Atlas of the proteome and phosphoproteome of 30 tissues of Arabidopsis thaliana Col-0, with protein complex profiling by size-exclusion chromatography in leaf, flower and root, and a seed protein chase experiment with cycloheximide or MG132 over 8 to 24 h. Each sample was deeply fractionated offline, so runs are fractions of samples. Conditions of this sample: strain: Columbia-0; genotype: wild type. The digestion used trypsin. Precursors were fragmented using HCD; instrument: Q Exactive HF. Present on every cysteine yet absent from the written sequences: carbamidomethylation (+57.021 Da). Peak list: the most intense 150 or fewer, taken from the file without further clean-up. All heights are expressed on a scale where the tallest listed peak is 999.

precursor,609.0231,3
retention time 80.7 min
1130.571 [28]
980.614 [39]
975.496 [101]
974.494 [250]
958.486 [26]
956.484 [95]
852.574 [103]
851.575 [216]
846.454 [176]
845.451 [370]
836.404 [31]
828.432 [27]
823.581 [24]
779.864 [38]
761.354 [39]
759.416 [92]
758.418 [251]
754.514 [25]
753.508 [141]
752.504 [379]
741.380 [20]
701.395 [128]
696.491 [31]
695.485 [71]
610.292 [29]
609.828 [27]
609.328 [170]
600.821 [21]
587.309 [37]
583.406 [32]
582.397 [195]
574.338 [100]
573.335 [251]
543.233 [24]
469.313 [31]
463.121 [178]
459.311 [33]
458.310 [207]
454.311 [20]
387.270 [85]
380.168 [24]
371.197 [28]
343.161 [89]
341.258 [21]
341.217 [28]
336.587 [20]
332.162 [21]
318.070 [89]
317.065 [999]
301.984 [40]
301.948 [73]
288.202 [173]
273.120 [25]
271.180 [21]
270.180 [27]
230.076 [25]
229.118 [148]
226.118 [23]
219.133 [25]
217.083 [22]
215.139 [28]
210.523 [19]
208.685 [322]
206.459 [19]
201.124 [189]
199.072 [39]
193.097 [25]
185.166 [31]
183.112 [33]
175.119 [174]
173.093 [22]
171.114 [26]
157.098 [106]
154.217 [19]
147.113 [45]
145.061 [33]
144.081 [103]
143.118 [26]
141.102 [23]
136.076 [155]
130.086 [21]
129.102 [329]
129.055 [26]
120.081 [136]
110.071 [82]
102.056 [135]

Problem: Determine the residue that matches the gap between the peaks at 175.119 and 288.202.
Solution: Gap: 113.083 | Match: leucine or isoleucine (L/I) | Residue mass: 113.084

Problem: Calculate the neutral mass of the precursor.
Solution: 1824.047 Da; that is (m/z − 1.00728) times 3.

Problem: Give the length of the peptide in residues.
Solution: The peptide is 18 residues long.

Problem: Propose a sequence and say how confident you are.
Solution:
* KLVAGLLGVESGQDAVIR, probability 0.99

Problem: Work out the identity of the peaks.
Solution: E immonium at 102.056, internal GV-CO at 129.102, internal VA-CO at 143.118, internal SG at 145.061, internal GV at 157.098, internal VA at 171.114, y1 at 175.119, internal ES-H2O at 199.072, internal VE-CO at 201.124, internal ES at 217.083, internal VE at 229.118, internal LGV at 270.180, internal SGQ at 273.120, y2 at 288.202, internal LVAG at 341.217, b3 at 341.258, y7-NH3²⁺ at 371.197, y3 at 387.270, y4 at 458.310, y4 iso1 at 459.311, b5 at 469.313, y5 at 573.335, y5 iso1 at 574.338, b6 at 582.397, b7 at 695.485, b7 iso1 at 696.491, y6 at 701.395, y7-NH3 at 741.380, b8 at 752.504, b8 iso1 at 753.508, b8 iso2 at 754.514, y7 at 758.418, y7 iso1 at 759.416, a9 at 823.581, y8-NH3 at 828.432, y8 at 845.451, y8 iso1 at 846.454, b9 at 851.575, b9 iso1 at 852.574, y9-H2O at 956.484, y9 at 974.494, y9 iso1 at 975.496, b10 at 980.614, y11 at 1130.571

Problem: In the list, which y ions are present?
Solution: y1, y2, y3, y4, y5, y6, y7, y8, y9 and y11.

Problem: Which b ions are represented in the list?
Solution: b3, b5, b6, b7, b8, b9 and b10.